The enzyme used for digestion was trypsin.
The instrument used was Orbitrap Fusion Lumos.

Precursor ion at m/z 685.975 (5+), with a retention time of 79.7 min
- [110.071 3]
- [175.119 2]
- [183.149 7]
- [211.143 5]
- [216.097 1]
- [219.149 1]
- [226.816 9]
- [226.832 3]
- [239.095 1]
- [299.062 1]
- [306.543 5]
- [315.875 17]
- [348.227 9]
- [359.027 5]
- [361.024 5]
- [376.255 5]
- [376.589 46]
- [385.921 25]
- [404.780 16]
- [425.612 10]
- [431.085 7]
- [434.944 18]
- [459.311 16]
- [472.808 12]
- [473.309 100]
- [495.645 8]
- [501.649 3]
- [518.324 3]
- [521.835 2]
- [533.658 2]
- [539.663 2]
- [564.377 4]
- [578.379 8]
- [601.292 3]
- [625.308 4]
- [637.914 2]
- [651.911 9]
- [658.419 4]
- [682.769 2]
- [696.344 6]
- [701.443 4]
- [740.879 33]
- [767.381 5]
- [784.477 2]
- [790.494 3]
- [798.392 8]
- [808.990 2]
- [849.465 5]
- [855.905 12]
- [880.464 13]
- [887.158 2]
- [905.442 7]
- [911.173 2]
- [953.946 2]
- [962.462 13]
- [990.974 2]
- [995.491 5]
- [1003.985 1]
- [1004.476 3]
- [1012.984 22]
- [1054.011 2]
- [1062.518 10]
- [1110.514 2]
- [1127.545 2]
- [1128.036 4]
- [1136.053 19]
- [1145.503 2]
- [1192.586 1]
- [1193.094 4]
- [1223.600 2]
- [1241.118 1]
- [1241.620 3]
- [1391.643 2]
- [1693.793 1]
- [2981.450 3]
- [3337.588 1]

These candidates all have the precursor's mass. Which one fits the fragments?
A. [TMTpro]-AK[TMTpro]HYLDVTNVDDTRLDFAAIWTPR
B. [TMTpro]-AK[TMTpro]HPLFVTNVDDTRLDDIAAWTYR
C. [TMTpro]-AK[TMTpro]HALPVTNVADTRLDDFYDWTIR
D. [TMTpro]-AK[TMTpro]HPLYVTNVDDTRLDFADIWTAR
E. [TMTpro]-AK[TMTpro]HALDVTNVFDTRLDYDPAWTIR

Option B, [TMTpro]-AK[TMTpro]HPLFVTNVDDTRLDDIAAWTYR. Series b and y, matched ions: 6 for A, 34 for B, 6 for C, 12 for D and 7 for E.

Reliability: 99%
Peak identities: {"175.12": "y1", "625.31": "y4", "696.34": "y5", "767.38": "y6", "880.46": "y7", "995.49": "y8", "1110.51": "y9", "1223.60": "y10", "740.88": "y12++", "798.39": "y13++", "855.91": "y14++", "905.44": "y15++", "962.46": "y16++", "1012.98": "y17++", "1062.52": "y18++", "1136.05": "y19++", "1192.59": "y20++", "1241.12": "y21++", "376.26": "b1", "404.78": "b2++", "473.31": "b3++", "315.88": "b3+++", "521.84": "b4++", "348.23": "b4+++", "578.38": "b5++", "385.92": "b5+++", "651.91": "b6++", "434.94": "b6+++", "701.44": "b7++", "501.65": "b8+++", "808.99": "b9++", "539.66": "b9+++", "849.47": "b17+++", "887.16": "b18+++", "953.95": "y16-NH3++", "1003.99": "y17-H2O++", "1004.48": "y17-NH3++", "1054.01": "y18-NH3++", "1127.55": "y19-NH3++", "183.15": "internal PL-CO", "211.14": "internal PL", "216.10": "internal TN", "110.07": "Imm-H", "1241.62": "y21++ isotope"}